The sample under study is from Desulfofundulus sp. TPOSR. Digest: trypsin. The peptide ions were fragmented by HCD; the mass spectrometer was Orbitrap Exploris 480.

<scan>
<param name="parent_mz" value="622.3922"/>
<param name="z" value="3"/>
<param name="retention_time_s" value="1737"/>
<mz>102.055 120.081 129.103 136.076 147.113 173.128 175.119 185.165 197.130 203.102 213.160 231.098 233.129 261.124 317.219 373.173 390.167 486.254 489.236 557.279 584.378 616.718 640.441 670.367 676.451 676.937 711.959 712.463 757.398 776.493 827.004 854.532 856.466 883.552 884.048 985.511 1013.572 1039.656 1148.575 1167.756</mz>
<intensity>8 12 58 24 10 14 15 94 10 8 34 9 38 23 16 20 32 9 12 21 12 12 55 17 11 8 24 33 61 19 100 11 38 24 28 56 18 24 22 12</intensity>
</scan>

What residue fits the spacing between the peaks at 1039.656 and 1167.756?
The gap is 128.100, which matches lysine (K), residue mass 128.095.

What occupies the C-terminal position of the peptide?
K, that is, lysine.

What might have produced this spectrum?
{"VLTEAAIKGKVDPLIGLK": 0.99}

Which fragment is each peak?
immonium E (102.055), y(1)-H2O+ (129.103), y(1)+ (147.113), a(2)+ (185.165), internal-TE-CO (203.102), b(2)+ (213.160), internal-TE (231.098), y(3)+ (317.219), internal-TEAA (373.173), y(11)++ (584.378), p-NH3+++ (616.718), y(6)+ (640.441), y(14)++ (711.959), y(14)++ isotope (712.463), y(16)++ (827.004), y(8)+ (854.532), y(17)++ (883.552), y(17)++ isotope (884.048), y(10)+ (1039.656), y(11)+ (1167.756)

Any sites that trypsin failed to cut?
Missed cleavages: 2; C-terminal to K8 and K10.